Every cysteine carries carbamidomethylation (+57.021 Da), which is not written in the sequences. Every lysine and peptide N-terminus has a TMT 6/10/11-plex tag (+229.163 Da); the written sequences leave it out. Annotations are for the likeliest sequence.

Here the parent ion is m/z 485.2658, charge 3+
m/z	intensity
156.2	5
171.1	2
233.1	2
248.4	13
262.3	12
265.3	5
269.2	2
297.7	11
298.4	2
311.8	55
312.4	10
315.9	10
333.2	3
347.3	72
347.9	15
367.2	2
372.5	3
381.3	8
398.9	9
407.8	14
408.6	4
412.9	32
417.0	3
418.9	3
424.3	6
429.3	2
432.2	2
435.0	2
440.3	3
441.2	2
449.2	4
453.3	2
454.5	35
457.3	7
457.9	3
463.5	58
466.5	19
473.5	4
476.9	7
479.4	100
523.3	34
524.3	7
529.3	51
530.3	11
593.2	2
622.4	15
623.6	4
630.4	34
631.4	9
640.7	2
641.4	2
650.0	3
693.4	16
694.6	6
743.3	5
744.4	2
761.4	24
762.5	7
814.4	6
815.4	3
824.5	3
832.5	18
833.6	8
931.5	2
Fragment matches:
156.2,y1
269.2,y2
432.2,y3
529.3,y4
630.4,y5
315.9,y5++
761.4,y6
381.3,y6++
832.5,y7
417.0,y7++
931.5,y8
466.5,y8++
367.2,b1
424.3,b2
523.3,b3
262.3,b3++
622.4,b4
311.8,b4++
693.4,b5
347.3,b5++
824.5,b6
412.9,b6++
463.5,b7++
650.0,b10++
407.8,y7-H2O++
457.3,y8-H2O++
454.5,b7-H2O++
479.4,prec-H2O+++
524.3,b3 isotope
530.3,y4 isotope
631.4,y5 isotope
694.6,b5 isotope
762.5,y6 isotope
833.6,y7 isotope
ID: HGVVAMTPYLH 99%
Molecular formula: C64[13C]4H105N16[15N]O16S; Calculated monoisotopic mass: 1452.7750 Da; Error: +0.4 ppm; Explained intensity: 83%; Cleavages seen: 10 of 10; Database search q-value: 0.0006; From protein: Large subunit ribosomal protein L21e (PAPYR_6954, A0ABQ8ULE5); Protein positions: 9-19; Organism: Paratrimastix pyriformis; Termini: one end was not made by the enzyme

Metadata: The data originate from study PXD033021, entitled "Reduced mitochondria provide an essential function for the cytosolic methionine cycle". This sample is of Paratrimastix pyriformis origin. Conditions of this sample: material: cells; tmt channels: differential centrifugation subcellular fractions (LOPIT). Enzyme: trypsin. For these measurements the instrument was Orbitrap Fusion and fragmentation was done by CID. Fragment tolerance: 0.5 m/z.